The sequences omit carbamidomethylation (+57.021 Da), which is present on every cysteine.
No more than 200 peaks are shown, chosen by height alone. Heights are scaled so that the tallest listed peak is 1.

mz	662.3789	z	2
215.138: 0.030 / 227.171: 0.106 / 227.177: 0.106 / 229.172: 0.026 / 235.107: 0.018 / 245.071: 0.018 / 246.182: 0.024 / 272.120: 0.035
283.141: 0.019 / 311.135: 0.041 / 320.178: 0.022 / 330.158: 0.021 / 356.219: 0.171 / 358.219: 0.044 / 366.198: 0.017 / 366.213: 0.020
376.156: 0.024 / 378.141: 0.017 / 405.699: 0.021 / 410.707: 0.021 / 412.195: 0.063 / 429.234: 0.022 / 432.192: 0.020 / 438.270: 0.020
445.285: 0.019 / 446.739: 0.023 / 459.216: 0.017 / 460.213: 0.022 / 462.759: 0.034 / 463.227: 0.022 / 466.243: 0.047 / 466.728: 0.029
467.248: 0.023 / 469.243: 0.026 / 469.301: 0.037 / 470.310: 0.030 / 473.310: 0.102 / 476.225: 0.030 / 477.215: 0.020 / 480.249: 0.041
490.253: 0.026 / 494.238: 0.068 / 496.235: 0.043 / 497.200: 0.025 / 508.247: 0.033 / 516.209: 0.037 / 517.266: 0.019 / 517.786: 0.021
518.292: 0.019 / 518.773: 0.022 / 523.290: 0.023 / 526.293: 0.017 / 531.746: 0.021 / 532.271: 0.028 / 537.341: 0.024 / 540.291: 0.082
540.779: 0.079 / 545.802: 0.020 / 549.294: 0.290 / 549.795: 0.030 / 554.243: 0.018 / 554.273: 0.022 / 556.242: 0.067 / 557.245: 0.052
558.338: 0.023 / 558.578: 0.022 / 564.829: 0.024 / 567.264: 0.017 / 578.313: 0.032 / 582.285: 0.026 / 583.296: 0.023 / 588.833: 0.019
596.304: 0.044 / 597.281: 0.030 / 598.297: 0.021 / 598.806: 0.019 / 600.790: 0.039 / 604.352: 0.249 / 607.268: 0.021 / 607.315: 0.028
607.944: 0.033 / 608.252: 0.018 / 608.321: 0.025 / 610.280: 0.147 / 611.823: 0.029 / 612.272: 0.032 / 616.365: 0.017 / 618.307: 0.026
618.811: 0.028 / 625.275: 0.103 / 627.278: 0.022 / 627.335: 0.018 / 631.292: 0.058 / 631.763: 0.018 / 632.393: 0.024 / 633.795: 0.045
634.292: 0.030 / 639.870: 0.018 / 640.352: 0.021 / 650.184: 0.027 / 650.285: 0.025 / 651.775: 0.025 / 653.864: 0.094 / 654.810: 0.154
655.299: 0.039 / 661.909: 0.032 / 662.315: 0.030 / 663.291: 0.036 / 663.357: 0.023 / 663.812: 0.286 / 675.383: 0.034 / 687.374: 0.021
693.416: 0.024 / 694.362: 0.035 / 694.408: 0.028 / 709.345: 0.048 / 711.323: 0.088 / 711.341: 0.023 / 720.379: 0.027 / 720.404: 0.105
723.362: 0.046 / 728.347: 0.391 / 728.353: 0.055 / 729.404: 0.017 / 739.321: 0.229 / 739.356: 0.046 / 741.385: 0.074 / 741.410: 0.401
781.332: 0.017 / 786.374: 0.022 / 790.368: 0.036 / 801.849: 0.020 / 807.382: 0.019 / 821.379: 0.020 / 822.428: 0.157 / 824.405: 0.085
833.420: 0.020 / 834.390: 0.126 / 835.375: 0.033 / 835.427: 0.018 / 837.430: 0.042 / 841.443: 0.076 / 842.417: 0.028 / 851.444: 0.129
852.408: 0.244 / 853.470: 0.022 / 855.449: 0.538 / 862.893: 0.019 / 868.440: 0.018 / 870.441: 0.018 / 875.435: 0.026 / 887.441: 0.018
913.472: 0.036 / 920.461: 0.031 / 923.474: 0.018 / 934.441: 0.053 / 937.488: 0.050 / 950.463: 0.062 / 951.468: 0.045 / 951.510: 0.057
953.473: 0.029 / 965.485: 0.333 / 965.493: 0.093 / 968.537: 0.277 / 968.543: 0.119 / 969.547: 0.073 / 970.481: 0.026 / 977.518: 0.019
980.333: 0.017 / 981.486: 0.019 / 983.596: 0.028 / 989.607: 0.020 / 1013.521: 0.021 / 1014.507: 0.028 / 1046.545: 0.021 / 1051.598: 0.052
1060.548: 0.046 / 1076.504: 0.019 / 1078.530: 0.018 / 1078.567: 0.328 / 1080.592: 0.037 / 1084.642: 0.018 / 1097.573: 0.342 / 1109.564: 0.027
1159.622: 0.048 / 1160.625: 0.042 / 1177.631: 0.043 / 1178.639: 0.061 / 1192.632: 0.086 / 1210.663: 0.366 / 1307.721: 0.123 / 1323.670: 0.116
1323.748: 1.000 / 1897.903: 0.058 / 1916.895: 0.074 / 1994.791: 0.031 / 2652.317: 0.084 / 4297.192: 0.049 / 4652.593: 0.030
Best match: LIELNHMNIVK 99%
Modified residues: none; Calculated mass: 1322.7380 Da; Mass error: +3.9 ppm; Explained intensity: 45%; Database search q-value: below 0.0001; Order taken from the database: none
Assignments: b2+ = 227.177, y2+ = 246.182, b3+ = 356.219, b4+ = 469.301, y4+ = 473.310, internal LNHM = 496.235, y9-H2O++ = 540.291, y9-NH3++ = 540.779, y9++ = 549.294, y9++ isotope = 549.795, y5+ = 604.352, precursor-NH3++ = 653.864, b6+ = 720.404, y6+ = 741.410, b7-H2O+ = 833.420, b7+ = 851.444, y7+ = 855.449, a8+ = 937.488, y8-NH3+ = 951.510, b8+ = 965.485, y8+ = 968.537, y8+ isotope = 969.547, b9-H2O+ = 1060.548, b9+ = 1078.567, y9+ = 1097.573, b10-H2O+ = 1159.622, b10-H2O+ isotope = 1160.625, b10+ = 1177.631, b10+ isotope = 1178.639, y10-H2O+ = 1192.632, y10+ = 1210.663, precursor+ = 1323.748
Further peaks fit a co-eluting peptide: FYTAIPHDFGR, 2+, precursor 662.33. Ions: y4+ = 494.238, y5+ = 631.292, y6+ = 728.347, y9+ = 1013.521

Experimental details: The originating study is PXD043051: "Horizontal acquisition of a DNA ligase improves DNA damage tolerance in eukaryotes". Sample origin: Adineta vaga. Experimental condition: material: whole animal soluble protein extract. Digest: trypsin. The measurements were made on timsTOF Pro.